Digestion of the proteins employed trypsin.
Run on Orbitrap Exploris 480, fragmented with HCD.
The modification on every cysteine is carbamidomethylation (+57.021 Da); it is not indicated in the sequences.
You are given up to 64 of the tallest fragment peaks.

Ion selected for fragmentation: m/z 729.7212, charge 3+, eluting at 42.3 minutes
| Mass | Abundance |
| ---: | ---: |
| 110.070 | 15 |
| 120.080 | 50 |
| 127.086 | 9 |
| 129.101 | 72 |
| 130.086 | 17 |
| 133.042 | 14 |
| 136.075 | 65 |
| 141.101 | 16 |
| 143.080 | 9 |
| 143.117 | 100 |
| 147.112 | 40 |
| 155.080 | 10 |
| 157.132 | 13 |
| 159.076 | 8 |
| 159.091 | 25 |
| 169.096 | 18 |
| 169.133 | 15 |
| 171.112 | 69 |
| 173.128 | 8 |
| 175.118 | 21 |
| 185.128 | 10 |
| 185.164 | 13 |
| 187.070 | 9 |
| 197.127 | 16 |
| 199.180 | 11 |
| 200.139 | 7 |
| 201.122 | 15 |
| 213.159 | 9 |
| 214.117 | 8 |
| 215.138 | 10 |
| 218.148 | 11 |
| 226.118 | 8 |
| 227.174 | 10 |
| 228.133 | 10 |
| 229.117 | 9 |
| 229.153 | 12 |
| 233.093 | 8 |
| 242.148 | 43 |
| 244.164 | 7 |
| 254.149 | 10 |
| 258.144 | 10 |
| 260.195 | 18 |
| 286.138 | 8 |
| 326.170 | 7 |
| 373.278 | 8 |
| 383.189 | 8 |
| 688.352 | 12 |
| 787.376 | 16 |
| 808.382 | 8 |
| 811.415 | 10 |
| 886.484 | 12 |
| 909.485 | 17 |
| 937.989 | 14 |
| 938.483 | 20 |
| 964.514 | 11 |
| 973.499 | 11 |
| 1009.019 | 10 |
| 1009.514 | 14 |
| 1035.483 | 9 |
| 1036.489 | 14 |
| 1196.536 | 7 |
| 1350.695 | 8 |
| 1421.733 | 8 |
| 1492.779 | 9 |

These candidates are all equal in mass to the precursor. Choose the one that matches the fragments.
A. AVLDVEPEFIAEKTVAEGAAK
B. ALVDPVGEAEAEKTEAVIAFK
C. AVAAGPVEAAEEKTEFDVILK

Option C, AVAAGPVEAAEEKTEFDVILK. Count the b and y ions that match: 4 for A, 2 for B and 13 for C.

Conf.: 99%
Assignments: {"120.08": "imm F", "127.09": "internal-GP-CO", "129.10": "y1-H2O", "130.09": "y1-NH3", "143.08": "internal-AA", "143.12": "a2", "147.11": "y1", "155.08": "internal-GP", "169.13": "internal-PV-CO", "171.11": "b2", "185.16": "internal-VI-CO", "197.13": "internal-PV", "199.18": "internal-IL-CO", "201.12": "internal-VE-CO", "213.16": "internal-VI", "226.12": "internal-AGP", "227.17": "internal-IL", "229.12": "internal-VE", "242.15": "b3", "254.15": "internal-GPV", "258.14": "internal-EK", "260.20": "y2", "326.17": "internal-PVE", "373.28": "y3", "383.19": "internal-GPVE", "811.42": "y14²⁺", "909.49": "y16²⁺", "937.99": "y17²⁺", "938.48": "y17²⁺+i", "964.51": "y18-H2O²⁺", "973.50": "y18²⁺", "1009.02": "y19²⁺", "1009.51": "y19²⁺+i", "1350.70": "y11", "1421.73": "y12", "1492.78": "y13"}